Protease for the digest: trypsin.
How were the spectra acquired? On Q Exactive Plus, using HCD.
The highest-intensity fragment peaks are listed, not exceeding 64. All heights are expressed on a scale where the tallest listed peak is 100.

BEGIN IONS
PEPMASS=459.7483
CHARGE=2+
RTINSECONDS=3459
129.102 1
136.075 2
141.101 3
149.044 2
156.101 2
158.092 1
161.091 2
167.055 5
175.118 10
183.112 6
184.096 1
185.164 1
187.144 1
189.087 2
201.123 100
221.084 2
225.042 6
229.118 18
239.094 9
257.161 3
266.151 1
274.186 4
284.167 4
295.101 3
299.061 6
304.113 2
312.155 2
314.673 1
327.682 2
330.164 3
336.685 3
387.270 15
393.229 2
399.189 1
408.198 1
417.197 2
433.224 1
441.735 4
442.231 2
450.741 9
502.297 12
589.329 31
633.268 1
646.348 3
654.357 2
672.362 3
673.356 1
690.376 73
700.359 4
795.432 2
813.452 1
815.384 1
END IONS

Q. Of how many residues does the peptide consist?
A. 8 residues long.

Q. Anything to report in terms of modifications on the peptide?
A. No modifications to list.

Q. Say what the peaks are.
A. 158.09 (y1-NH3) | 161.09 (TS-CO internal) | 175.12 (y1) | 189.09 (TS internal) | 201.12 (a2) | 229.12 (b2) | 257.16 (y2-NH3) | 274.19 (y2) | 304.11 (TSD internal) | 312.16 (b3-H2O) | 330.16 (b3) | 336.69 (y6-H2O 2+) | 387.27 (y3) | 393.23 (y7-H2O 2+) | 399.19 (b4-H2O) | 417.20 (b4) | 450.74 (p-H2O 2+) | 502.30 (y4) | 589.33 (y5) | 672.36 (y6-H2O) | 673.36 (y6-NH3) | 690.38 (y6)

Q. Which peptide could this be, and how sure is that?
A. {"DLTSDIVR": "99%"}